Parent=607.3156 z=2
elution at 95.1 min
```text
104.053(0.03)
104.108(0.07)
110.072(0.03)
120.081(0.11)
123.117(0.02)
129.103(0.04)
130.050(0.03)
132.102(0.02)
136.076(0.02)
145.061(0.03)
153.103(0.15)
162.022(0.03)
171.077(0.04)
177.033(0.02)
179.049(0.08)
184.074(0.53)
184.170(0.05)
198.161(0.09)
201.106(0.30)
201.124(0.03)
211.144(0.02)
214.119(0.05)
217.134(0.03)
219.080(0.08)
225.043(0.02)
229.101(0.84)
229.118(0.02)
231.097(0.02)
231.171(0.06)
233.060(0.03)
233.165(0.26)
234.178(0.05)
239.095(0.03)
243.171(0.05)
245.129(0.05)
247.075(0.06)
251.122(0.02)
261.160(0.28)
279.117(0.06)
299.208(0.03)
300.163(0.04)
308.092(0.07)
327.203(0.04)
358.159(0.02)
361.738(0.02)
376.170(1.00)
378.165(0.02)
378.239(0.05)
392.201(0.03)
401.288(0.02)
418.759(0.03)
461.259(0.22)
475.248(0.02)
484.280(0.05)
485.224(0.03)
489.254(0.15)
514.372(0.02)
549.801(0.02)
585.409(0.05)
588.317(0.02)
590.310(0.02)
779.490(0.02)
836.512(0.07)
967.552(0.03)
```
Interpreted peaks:
104.053	imm(M)
110.072	imm(H)
132.102	y1
219.080	a2
247.075	b2
361.738	y6(2+)
401.288	y3
418.759	y8(2+)
484.280	y9(2+)
485.224	b9(2+)
514.372	y4
549.801	y10(2+)
585.409	y5
779.490	y7
836.512	y8
967.552	y9
Peptide matches:
#1 DMMGGHAIRIL (90%)
Monoisotopic mass: 1212.6107 Da
Error: +4.9 ppm
Intensity explained: 10%
Cleavages seen: 10 of 10
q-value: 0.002
Protein: Cathepsin B (Ctsb, P10605)
Protein positions: 273-283
Species: Mus musculus
Observed mass: 1212.617 Da
Stretches of unproven order: none

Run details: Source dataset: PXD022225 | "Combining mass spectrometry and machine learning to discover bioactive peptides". Sample organism: Mus musculus. Sample details: material: liver; strain: C57BL/KS; genotype: Lepr db/+; health: lean control; time: age 15 weeks. Digestion: none; peptides measured without protease treatment. Fragmented by HCD.